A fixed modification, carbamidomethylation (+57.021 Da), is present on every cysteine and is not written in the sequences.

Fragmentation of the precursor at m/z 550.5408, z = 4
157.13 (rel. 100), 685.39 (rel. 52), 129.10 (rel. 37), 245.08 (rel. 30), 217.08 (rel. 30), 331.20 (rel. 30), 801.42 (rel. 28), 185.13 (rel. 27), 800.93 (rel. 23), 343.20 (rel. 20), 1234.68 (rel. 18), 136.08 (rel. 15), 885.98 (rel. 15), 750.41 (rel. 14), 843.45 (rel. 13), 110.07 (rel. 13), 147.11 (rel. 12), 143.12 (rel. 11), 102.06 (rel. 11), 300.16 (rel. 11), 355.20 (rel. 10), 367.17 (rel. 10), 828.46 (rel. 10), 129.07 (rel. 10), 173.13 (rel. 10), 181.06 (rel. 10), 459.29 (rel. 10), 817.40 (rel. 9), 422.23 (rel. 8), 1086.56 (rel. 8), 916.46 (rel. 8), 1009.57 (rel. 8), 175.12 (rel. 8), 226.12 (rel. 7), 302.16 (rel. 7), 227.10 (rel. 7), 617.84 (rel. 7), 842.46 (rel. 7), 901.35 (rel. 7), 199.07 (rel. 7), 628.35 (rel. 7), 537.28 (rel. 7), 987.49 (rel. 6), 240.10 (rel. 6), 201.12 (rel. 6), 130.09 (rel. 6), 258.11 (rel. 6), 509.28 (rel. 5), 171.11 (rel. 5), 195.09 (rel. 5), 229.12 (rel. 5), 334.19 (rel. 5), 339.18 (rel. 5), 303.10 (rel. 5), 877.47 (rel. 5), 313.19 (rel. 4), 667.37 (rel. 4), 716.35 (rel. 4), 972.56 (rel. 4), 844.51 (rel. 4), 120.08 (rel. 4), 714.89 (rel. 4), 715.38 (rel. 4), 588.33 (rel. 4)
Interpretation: AIDEGLTAGHPQGPAVPEKPSK
Posterior probability: 0.99
Molecular formula: C96H155N27O32
Monoisotopic mass: 2198.1331 Da
Error: +0.4 ppm
Backbone bonds with an ion: 13 of 21
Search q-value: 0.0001
Protein's organism: Mus musculus
Order not fixed by the main ion series: A1-I2, G5-L6, G9-H10, P11-Q12, G13-V16, P20-S21
Fragment assignments: 102.06 is imm. E; 110.07 is imm. H; 129.07 is int. AG; 129.10 is y1-H2O; 130.09 is y1-NH3; 143.12 is int. GL-CO; 147.11 is y1; 157.13 is a2; 171.11 is int. GL; 185.13 is b2; 195.09 is int. GH; 201.12 is int. ID-CO; 217.08 is int. DE-CO; 226.12 is int. PQ; 227.10 is int. PE; 229.12 is int. ID; 245.08 is int. DE; 300.16 is b3; 313.19 is y3-H2O; 331.20 is y3; 334.19 is y6-H2O^2+; 343.20 is y6^2+; 355.20 is int. PEK; 367.17 is int. TAGH; 459.29 is y4; 588.33 is y5; 617.84 is y12^2+; 667.37 is y6-H2O; 685.39 is y6; 714.89 is y14^2+; 750.41 is y15^2+; 800.93 is y16^2+; 801.42 is y16^2+ isotope; 877.47 is y18-NH3^2+; 885.98 is y18^2+; 1009.57 is y10; 1234.68 is y12

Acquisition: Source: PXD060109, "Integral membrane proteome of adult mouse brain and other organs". The sample analysed here came from Mus musculus. The sample: genotype: wild type; material: intestine; extract: integral membrane fraction (carbonate-extracted); time: adult. For digestion, trypsin was used.